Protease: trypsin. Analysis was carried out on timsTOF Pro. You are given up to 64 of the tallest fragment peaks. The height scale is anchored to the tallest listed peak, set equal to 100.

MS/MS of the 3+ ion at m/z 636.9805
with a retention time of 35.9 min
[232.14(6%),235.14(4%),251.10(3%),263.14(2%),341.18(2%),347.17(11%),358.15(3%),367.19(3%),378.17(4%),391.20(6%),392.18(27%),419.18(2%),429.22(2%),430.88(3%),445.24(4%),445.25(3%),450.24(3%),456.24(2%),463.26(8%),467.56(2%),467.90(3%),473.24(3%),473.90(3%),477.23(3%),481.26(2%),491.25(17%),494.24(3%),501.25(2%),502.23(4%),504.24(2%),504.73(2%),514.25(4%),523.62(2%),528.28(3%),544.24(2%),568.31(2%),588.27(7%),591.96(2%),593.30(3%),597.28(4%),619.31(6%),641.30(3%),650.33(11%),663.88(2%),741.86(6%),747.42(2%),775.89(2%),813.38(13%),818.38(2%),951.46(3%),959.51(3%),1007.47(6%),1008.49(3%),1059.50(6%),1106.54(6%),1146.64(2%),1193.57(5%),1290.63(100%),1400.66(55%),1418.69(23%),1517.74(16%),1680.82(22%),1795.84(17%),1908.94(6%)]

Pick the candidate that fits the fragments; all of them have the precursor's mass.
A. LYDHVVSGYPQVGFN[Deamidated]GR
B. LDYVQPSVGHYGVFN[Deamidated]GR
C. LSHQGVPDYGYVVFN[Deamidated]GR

Candidate B, LDYVQPSVGHYGVFN[Deamidated]GR. Number of matched b and y ions: 8 for A, 18 for B and 5 for C.

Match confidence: near certain, 99%
Peak labels:
  232.14 y2+
  235.14 int(YV-CO)
  263.14 int(YV)
  347.17 y3+
  378.17 int(DYV)
  391.20 int(YVQ)
  392.18 b3+
  463.26 a4+
  473.24 b4-H2O+
  491.25 b4+
  494.24 y4+
  504.24 y9++
  593.30 y5+
  619.31 b5+
  641.30 int(PSVGHY)
  650.33 y6+
  813.38 y7+
  1007.47 y9+
  1106.54 y10+
  1193.57 y11+
  1290.63 y12+
  1400.66 y13-H2O+
  1418.69 y13+
  1517.74 y14+
  1680.82 y15+
  1795.84 y16+
  1908.94 precursor+